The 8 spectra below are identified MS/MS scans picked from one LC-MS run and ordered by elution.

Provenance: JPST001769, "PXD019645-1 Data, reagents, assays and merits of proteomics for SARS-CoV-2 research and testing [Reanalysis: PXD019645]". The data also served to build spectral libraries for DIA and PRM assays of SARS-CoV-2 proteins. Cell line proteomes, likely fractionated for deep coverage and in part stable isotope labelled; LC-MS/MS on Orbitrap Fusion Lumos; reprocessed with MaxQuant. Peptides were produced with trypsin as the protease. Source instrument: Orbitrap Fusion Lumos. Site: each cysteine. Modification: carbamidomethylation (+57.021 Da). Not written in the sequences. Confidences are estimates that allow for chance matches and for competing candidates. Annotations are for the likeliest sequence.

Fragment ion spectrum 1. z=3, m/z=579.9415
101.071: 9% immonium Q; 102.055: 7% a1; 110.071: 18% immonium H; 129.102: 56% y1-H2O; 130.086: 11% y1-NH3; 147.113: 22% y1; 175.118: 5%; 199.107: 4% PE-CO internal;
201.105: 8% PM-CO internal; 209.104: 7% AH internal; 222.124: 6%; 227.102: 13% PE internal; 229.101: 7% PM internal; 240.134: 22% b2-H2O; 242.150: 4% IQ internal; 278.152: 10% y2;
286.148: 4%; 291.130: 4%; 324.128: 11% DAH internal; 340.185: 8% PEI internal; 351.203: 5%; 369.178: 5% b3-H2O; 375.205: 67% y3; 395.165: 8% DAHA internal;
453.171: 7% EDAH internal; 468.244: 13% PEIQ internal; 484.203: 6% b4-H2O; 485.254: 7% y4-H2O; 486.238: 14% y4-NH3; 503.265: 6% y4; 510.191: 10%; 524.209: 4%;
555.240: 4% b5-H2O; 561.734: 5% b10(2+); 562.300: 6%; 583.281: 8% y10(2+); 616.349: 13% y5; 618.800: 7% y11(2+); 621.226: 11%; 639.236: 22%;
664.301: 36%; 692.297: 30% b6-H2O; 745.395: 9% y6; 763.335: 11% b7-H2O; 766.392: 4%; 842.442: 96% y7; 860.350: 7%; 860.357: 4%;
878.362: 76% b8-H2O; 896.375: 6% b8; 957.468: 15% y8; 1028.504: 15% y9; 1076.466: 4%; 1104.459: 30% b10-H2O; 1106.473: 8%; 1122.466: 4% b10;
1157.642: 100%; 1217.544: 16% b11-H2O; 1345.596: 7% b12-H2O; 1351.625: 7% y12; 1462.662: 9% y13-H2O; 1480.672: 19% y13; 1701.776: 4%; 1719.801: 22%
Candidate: EKEDAHADPEIQPMK
Confidence in the match: 99%
Modifications: none; Monoisotopic mass: 1736.8039 Da; Precursor mass error: -0.7 ppm; Explained intensity: 73%

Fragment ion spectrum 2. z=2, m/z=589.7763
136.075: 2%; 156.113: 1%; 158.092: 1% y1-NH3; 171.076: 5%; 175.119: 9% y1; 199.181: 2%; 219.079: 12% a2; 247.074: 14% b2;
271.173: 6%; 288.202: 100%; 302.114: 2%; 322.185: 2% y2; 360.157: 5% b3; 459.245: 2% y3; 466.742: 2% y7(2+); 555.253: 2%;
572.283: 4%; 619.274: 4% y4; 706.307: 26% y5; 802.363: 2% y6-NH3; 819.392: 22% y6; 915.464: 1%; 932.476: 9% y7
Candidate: DMLLSCHFR
Confidence in the match: 99%
Modifications: only the fixed ones; Monoisotopic mass: 1177.5372 Da; Precursor mass error: +0.7 ppm; Explained intensity: 47%

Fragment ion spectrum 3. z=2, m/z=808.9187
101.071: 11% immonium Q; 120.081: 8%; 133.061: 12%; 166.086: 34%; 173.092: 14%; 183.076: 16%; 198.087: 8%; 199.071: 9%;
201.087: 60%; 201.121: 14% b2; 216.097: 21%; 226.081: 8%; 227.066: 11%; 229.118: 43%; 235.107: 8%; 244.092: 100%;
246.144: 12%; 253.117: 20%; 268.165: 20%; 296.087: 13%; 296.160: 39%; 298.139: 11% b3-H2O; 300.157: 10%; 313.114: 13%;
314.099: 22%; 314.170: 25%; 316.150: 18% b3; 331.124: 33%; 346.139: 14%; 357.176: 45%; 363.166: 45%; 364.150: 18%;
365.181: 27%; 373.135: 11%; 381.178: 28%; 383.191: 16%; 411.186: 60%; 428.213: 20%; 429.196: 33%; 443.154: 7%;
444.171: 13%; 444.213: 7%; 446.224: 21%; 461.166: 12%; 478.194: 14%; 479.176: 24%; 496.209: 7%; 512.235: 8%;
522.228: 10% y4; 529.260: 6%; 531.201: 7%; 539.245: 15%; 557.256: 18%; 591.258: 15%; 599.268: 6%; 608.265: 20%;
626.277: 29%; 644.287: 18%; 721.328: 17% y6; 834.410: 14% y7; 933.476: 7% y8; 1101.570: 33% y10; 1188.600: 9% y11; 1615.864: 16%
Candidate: LSDLSPAVIAQTNCK
Confidence in the match: 90%
Modifications: only the fixed ones; Monoisotopic mass: 1615.8240 Da; Precursor mass error: -0.7 ppm; Explained intensity: 11%

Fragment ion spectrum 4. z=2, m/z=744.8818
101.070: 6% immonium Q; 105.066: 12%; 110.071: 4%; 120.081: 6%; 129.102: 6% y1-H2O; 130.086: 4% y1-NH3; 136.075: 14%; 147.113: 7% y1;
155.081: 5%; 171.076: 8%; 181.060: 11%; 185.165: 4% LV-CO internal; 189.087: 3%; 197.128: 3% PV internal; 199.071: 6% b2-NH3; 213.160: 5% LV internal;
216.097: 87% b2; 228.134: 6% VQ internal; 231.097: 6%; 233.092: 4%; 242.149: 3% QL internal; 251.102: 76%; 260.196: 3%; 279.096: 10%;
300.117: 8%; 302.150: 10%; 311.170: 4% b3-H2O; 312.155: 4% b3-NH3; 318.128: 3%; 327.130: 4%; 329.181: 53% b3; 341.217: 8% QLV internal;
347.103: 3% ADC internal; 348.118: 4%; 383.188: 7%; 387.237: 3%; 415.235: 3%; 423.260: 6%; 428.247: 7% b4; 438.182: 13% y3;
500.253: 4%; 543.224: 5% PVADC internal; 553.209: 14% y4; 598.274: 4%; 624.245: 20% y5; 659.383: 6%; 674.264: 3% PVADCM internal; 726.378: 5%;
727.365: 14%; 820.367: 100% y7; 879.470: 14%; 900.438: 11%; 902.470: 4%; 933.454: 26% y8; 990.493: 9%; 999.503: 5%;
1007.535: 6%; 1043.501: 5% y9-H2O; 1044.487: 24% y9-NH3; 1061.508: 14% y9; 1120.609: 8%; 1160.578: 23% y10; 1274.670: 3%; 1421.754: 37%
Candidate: SQLVQLPVADCMK
Confidence in the match: 99%
Modifications: only the fixed ones; Monoisotopic mass: 1487.7476 Da; Precursor mass error: +1.0 ppm; Explained intensity: 57%

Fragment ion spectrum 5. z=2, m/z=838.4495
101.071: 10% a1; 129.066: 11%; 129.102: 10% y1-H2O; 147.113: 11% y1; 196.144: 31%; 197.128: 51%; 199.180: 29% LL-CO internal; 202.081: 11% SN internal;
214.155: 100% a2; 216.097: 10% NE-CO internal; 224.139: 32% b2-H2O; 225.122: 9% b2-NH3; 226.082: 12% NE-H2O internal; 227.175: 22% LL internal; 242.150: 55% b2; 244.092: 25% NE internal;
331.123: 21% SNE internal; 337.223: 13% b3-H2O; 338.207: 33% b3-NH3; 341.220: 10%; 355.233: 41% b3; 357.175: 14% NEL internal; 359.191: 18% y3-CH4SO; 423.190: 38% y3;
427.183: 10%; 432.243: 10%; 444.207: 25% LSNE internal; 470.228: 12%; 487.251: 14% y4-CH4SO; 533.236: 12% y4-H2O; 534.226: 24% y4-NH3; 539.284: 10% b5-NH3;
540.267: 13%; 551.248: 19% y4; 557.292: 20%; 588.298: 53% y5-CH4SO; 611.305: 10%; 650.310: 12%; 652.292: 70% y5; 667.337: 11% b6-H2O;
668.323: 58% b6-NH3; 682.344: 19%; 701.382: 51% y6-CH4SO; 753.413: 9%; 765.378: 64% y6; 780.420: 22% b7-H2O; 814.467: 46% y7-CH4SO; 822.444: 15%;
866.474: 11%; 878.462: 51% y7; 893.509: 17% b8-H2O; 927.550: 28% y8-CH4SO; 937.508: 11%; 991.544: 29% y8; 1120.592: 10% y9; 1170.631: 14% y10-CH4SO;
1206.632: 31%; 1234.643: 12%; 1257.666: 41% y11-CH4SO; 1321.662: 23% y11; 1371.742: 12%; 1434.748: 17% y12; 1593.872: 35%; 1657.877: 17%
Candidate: QLLSNELLLTQM[+15.9949]EK
Confidence in the match: 99%
Modifications: oxidation on M12; Monoisotopic mass: 1674.8862 Da; Precursor mass error: -1.1 ppm; Explained intensity: 77%

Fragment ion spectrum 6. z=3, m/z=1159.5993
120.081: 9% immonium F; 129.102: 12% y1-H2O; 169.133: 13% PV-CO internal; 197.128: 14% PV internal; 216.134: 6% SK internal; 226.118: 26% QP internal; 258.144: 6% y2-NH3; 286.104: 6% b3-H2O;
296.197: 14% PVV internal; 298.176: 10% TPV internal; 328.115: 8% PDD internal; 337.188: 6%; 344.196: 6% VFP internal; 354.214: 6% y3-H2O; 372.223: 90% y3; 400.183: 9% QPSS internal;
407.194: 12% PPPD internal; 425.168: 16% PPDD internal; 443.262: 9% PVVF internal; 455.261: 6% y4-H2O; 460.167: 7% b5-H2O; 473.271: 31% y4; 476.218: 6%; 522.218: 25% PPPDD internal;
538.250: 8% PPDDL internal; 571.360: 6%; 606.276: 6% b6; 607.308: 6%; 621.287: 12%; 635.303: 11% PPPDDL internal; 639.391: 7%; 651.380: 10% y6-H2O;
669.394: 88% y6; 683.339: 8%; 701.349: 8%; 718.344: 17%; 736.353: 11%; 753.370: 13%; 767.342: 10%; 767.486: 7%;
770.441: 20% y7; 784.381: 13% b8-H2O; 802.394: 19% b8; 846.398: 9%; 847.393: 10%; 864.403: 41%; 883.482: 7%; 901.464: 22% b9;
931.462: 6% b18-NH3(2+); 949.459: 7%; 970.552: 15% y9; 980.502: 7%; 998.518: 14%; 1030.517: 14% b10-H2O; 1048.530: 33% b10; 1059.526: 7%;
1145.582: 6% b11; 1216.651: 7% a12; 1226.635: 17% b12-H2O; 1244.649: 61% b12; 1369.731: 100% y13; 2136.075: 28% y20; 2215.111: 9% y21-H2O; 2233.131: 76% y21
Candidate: ESSSSKPVVFPVPPPDDLTQPSSQSLTPVTPQK
Confidence in the match: 90%
Modifications: none; Monoisotopic mass: 3475.7722 Da; Precursor mass error: +1.1 ppm; Explained intensity: 81%

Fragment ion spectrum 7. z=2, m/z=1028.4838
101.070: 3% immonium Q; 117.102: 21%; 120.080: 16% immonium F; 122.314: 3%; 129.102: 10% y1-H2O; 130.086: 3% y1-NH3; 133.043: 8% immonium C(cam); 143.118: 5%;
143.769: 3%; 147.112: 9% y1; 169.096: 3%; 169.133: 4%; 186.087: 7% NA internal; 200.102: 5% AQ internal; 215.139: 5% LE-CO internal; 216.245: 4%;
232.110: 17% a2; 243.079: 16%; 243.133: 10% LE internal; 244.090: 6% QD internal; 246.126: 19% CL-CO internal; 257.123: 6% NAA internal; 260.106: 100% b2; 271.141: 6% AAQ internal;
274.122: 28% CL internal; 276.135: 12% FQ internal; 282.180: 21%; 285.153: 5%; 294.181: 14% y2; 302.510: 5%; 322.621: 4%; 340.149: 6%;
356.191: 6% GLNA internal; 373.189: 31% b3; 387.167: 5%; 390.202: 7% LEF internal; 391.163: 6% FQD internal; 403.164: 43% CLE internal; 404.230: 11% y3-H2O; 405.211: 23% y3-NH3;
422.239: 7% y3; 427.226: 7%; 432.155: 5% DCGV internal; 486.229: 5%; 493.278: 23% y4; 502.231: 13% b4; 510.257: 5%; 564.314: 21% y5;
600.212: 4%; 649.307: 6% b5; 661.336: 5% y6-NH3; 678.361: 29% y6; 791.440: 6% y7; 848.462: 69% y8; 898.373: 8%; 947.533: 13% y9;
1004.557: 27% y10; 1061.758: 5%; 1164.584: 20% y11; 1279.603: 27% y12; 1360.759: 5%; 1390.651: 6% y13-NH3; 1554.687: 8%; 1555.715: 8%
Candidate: VCLEFQDCGVGLNAAQFK
Confidence in the match: 99%
Modifications: only the fixed ones; Monoisotopic mass: 2054.9554 Da; Precursor mass error: -1.1 ppm; Explained intensity: 81%

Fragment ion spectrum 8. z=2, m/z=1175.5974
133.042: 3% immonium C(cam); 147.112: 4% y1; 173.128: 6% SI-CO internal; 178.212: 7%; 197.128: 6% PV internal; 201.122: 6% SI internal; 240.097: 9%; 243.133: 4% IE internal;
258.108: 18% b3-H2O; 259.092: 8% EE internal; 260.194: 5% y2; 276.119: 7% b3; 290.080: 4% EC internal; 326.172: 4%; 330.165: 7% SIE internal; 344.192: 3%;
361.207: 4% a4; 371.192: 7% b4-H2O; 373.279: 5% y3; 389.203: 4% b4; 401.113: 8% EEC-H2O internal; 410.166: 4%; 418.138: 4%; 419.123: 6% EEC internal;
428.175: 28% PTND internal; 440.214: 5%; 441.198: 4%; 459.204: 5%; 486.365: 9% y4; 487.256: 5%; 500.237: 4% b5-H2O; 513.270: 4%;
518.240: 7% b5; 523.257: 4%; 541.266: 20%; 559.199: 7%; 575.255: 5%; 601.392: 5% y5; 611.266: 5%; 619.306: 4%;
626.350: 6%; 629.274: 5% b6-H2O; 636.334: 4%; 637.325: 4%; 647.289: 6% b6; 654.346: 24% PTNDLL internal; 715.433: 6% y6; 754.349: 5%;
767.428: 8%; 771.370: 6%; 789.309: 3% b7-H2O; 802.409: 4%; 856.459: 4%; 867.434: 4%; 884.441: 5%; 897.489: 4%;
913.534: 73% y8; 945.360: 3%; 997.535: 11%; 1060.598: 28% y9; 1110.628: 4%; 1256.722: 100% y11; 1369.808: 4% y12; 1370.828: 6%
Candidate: TSSIEECSSLPVFPTNDLLLK
Confidence in the match: 99%
Modifications: only the fixed ones; Monoisotopic mass: 2349.1774 Da; Precursor mass error: +1.2 ppm; Explained intensity: 70%